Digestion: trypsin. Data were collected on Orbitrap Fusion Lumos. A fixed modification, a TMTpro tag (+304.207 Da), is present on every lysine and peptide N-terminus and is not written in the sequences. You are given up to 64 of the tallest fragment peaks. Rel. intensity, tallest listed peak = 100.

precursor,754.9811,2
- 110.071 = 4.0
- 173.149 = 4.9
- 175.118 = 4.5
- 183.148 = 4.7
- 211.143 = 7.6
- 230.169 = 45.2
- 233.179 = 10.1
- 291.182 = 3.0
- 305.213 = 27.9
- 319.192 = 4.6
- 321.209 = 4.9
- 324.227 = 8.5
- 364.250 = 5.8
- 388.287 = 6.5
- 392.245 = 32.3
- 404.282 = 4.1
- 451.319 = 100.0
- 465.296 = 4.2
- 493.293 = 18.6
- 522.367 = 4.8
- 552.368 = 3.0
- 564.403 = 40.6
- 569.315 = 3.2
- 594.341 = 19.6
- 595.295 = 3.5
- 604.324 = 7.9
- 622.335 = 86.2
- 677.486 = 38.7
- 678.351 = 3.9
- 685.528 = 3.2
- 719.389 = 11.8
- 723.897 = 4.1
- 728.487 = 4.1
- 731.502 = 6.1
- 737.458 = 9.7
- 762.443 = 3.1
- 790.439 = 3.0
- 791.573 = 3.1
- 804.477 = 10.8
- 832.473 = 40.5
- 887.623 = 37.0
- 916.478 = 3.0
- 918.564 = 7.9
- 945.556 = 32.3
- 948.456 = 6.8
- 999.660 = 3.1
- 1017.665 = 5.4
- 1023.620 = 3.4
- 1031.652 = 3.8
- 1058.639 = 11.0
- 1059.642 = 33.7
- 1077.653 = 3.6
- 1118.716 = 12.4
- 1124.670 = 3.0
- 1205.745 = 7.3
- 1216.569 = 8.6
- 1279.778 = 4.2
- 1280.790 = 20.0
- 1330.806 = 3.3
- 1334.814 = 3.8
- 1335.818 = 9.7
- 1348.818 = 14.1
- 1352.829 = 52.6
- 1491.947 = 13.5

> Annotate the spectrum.
| m/z | ion |
|---|---|
| 451.319 | y1 +K |
| 564.403 | y2 +I |
| 677.486 | y3 +L |
| 887.623 | y5 +PI |
| 392.245 | b1 +S |
| 493.293 | b2 +T |
| 622.335 | b3 +E |
| 719.389 | b4 +P |
| 832.473 | b5 +I |
| 945.556 | b6 +L |
| 1058.639 | b7 +I |
| 604.324 | b3-H2O |
| 364.250 | a1 |
| 465.296 | a2 |
| 594.341 | a3 |
| 804.477 | a5 |
| 183.148 | int PI-CO |
| 211.143 | int PI |
| 324.227 | int PIL |
| 305.213 | whole tag |

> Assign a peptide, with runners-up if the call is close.
STEPILIK
Est. probability: 0.99

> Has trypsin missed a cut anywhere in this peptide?
Missed sites: 0.

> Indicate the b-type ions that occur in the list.
b1, b2, b3, b4, b5, b6 and b7.

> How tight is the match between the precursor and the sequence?
Theoretical m/z 754.9808; mass error +0.4 ppm.